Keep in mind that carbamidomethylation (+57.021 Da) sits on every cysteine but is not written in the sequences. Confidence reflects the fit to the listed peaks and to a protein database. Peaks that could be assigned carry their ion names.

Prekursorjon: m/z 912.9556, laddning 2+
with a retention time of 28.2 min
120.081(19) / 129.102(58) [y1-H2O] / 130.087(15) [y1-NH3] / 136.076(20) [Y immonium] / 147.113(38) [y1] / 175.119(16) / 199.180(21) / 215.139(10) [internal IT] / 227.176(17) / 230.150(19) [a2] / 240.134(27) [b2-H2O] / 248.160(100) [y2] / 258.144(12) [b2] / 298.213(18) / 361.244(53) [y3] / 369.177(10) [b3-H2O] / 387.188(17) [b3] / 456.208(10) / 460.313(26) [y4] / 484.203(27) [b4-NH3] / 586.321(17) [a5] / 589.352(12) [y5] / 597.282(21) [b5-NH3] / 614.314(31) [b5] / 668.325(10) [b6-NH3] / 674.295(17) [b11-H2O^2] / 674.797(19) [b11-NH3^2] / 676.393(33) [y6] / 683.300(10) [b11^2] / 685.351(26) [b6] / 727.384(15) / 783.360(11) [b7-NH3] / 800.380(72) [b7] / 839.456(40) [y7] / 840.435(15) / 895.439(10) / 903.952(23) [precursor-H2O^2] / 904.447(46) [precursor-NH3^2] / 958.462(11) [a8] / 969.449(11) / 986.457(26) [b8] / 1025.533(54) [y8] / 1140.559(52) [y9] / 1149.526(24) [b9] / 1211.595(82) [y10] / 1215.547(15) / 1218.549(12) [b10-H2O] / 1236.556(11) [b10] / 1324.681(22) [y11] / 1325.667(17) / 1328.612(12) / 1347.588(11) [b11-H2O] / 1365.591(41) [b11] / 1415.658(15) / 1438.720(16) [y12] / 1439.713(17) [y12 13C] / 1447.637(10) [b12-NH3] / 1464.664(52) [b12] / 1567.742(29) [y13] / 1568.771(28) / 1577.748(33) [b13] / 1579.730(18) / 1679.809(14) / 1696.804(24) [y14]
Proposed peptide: KEENLADWYSQ[Deamidated]VITK, 0.99
Chemical formula: C82H125N19O28
Mass error: +1.4 ppm
Explained intensity: 83%
Protein: Bifunctional glutamate/proline--tRNA ligase (EPRS1, P07814)
Residues: 1020-1034

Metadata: Material from Homo sapiens was analysed. Conditions of this sample: run type: fraction series; strain: HEK293; material: cells; fraction: 09. Digestion of the proteins employed trypsin. Fragmentation mode: HCD.